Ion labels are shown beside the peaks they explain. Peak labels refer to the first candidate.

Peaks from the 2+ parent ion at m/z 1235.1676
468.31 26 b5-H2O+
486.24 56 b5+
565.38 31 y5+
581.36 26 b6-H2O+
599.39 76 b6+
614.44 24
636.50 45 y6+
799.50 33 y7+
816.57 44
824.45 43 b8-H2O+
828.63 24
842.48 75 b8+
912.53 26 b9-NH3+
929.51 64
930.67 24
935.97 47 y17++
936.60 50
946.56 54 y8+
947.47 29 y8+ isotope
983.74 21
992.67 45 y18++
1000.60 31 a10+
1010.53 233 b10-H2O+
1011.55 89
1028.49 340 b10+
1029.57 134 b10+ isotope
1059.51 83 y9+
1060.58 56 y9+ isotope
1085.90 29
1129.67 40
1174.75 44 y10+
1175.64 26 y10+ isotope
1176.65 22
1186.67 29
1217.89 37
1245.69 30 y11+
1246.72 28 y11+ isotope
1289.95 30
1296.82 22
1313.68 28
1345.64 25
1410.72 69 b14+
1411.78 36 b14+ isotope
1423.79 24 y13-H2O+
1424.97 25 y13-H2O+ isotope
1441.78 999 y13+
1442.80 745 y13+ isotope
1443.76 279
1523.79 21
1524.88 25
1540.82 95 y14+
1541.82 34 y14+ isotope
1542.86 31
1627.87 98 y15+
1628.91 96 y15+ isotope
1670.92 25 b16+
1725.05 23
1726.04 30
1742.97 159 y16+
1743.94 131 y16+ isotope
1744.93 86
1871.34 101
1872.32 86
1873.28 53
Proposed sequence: VLSDAIKDSVPVADIFYAFSALK
P(correct): 0.99
Modified residues: none | Molecular formula: C116H181N25O34 | Calculated mass: 2468.3203 Da | Precursor mass error: +0.1 ppm | Protein's organism: Magallana gigas | Neutral mass: 2468.321 Da | Order not fixed by the main ion series: V1-A5, P11-V12, F19-K23

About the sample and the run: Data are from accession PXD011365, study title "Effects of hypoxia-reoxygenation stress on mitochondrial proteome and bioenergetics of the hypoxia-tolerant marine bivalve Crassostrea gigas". Sampled organism(s): Magallana gigas. Digestion protease: trypsin. Expect fragment mass errors of up to 0.5 m/z.